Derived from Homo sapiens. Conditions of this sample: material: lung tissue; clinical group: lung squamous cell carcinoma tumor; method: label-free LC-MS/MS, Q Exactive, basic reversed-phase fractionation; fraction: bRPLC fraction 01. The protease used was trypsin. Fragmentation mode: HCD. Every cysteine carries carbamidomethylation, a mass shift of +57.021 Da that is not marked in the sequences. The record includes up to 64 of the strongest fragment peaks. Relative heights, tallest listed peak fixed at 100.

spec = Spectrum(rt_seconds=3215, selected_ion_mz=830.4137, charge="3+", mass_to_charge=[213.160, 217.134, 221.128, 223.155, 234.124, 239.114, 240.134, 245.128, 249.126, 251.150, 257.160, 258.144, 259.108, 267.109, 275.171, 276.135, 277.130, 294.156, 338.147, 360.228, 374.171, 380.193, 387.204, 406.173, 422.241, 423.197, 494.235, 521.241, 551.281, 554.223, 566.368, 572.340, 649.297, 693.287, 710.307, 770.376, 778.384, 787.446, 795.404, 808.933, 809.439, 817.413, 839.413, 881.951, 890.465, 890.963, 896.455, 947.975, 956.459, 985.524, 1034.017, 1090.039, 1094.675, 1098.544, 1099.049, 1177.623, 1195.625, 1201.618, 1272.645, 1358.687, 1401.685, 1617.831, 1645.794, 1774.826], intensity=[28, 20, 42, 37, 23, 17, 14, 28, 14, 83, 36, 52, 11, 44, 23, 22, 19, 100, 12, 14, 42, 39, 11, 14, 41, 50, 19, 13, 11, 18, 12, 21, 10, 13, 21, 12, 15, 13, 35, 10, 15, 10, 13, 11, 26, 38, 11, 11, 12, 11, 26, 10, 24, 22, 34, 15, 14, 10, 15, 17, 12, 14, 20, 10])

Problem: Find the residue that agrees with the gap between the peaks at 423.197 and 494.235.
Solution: Peak-to-peak difference 71.038; matches alanine (A), residue mass 71.037.

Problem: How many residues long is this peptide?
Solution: The peptide has 20 residues.

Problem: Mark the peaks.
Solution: 257.160 y2-H2O | 258.144 y2-NH3 | 275.171 y2 | 294.156 b2 | 338.147 HEA internal | 374.171 PFE internal | 422.241 y3 | 423.197 b3 | 494.235 b4 | 521.241 PFEF internal | 551.281 y4 | 649.297 PFEFQ internal | 710.307 b6 | 778.384 y6-NH3 | 795.404 y6 | 808.933 y13 2+ | 809.439 y13 2+ M+1 | 839.413 b14-NH3 2+ | 881.951 y14-NH3 2+ | 890.465 y14 2+ | 890.963 y14 2+ M+1 | 896.455 y7 | 947.975 y15 2+ | 1034.017 y17 2+ | 1090.039 y18-NH3 2+ | 1098.544 y18 2+ | 1099.049 y18 2+ M+1 | 1177.623 y10

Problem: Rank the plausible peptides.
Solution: (carb)-LHEATDYPWRPALTPFEFQK
How sure: high, 99%